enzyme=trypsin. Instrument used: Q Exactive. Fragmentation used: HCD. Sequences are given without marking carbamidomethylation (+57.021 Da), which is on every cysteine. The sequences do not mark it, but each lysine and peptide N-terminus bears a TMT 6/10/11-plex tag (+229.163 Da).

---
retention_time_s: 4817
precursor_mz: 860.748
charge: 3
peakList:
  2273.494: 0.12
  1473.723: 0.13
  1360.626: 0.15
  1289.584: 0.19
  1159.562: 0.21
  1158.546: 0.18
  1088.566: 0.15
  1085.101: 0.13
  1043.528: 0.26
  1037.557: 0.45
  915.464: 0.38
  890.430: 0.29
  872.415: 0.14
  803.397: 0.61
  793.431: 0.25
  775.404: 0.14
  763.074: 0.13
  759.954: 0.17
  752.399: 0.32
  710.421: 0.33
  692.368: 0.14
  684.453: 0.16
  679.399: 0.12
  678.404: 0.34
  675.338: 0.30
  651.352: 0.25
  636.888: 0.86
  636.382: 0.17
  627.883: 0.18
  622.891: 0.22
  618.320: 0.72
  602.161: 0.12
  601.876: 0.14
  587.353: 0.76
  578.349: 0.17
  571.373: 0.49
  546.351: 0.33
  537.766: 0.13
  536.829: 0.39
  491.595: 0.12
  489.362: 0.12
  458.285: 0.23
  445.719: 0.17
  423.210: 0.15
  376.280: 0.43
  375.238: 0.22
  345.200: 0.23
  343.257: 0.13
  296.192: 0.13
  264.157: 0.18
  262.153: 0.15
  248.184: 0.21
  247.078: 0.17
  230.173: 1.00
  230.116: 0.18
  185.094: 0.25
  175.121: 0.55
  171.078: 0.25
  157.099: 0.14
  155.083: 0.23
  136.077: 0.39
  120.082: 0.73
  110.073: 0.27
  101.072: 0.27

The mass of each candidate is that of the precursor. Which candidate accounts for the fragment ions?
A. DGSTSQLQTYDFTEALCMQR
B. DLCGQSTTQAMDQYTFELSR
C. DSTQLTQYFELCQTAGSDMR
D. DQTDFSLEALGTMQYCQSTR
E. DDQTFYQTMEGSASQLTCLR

Option B, DLCGQSTTQAMDQYTFELSR. Matched fragment ions of the b and y series: 2 for A, 16 for B, 2 for C, 2 for D and 2 for E.

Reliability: 0.99
Explained peaks:
175.121: y1
262.153: y2
375.238: y3
651.352: y5
752.399: y6
915.464: y7
1043.528: y8
1158.546: y9
1289.584: y10
1360.626: y11
345.200: b1
458.285: b2
618.320: b3
675.338: b4
803.397: b5
890.430: b6
872.415: b6-H2O
775.404: a5
101.072: Imm-Q
120.082: Imm-F
136.077: Imm-Y
230.173: intact tag